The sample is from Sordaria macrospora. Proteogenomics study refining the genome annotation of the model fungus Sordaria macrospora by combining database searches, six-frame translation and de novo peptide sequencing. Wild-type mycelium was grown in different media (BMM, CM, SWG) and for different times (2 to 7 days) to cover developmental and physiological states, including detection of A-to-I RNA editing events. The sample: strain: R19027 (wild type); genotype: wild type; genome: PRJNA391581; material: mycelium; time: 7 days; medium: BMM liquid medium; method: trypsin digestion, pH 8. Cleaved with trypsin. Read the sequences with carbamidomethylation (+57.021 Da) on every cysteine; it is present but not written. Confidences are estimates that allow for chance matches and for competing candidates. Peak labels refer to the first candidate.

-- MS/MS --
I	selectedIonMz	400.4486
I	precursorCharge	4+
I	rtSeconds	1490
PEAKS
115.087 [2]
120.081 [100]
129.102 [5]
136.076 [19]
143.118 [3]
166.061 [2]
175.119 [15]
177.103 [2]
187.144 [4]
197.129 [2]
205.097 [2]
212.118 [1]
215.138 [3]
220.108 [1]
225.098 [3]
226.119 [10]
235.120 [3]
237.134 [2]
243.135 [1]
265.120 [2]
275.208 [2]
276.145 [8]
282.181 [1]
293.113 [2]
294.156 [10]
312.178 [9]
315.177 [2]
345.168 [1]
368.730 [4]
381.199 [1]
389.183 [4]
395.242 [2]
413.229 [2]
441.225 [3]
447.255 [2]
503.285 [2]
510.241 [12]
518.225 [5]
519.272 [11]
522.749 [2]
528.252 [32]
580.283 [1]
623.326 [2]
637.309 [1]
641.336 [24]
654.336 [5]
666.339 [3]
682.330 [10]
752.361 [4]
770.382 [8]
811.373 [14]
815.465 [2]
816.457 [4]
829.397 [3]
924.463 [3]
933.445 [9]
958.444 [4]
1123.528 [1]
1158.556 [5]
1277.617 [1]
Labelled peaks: {"175.119": "y1", "312.178": "y2", "528.252": "y4", "641.336": "y5", "770.382": "y6", "933.445": "y7", "1158.556": "y9", "205.097": "b2", "441.225": "b4", "666.339": "b6", "829.397": "b7", "958.444": "b8", "381.199": "y3-18", "510.241": "y4-18", "623.326": "y5-18", "752.361": "y6-18", "177.103": "a2", "413.229": "a4", "215.138": "internal EL-28", "225.098": "internal SH", "226.119": "internal PQ", "235.120": "internal HP", "237.134": "internal VH", "243.135": "internal EL", "265.120": "internal YE-28", "293.113": "internal YE", "294.156": "internal GVH", "389.183": "internal PQY", "518.225": "internal PQYE", "120.081": "imm F", "136.076": "imm Y"}
Top hit: FGVHPQYELESHR (0.99)
Modifications: none | Elemental formula: C72H103N21O21 | Theoretical neutral mass: 1597.7637 Da | Error: +1.0 ppm | Share of listed intensity explained: 75% | Bond coverage: 8 of 12 | Taxon: Sordaria macrospora | Residues the ladder does not order: F1-G2, V3-H4, P5-Q6, E10-S11